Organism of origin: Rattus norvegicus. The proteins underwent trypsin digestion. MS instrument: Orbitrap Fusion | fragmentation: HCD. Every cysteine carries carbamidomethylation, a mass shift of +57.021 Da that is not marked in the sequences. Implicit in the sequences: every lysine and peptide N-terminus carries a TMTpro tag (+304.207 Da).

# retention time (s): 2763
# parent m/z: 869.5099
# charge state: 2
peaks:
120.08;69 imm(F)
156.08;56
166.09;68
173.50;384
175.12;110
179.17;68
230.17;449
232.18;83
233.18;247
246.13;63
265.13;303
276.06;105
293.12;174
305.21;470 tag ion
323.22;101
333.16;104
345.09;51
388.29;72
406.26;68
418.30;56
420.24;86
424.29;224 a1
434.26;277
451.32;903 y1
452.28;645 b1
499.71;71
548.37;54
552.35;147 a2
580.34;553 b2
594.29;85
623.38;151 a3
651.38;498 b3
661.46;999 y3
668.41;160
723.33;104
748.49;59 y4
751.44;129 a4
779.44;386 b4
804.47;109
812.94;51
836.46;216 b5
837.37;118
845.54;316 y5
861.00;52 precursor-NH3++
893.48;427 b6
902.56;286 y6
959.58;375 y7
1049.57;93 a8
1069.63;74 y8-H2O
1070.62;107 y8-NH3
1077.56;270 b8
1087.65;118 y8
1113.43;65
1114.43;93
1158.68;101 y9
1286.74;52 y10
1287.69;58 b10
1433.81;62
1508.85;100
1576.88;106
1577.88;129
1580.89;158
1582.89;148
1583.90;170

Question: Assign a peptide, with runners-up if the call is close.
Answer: {"FQAQGGPSPLK": "secure, 99%"}

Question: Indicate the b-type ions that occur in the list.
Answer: b1, b2, b3, b4, b5, b6, b8 and b10.

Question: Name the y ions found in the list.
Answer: y1, y3, y4, y5, y6, y7, y8, y9 and y10.